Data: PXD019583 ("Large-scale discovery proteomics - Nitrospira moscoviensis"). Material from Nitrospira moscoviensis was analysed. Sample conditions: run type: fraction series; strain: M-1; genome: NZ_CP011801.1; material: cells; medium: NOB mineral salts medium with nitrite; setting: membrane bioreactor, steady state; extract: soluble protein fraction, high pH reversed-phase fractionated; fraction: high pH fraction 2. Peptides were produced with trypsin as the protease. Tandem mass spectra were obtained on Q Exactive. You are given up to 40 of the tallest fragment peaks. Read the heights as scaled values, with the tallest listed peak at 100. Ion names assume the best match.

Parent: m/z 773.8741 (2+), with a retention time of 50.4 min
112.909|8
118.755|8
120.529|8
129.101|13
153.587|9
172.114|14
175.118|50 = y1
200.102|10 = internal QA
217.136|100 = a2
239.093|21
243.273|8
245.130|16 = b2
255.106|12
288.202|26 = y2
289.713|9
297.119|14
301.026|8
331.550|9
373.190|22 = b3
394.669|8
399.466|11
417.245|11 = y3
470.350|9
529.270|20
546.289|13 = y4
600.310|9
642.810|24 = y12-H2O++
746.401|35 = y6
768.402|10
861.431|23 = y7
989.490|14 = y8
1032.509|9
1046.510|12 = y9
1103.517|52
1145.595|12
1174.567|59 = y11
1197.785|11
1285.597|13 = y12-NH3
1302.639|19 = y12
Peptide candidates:
1) MIQAGGQDSIEELR [0.99]
PTMs: none | Precursor mass error: -7.8 ppm | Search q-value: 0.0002 | Protein: Trigger factor (tig, A0A0K2G6S9) | Position in protein: 407-420 | Observed mass: 1545.734 Da | Order taken from the database: M1-I2, A4-G5, S9-I10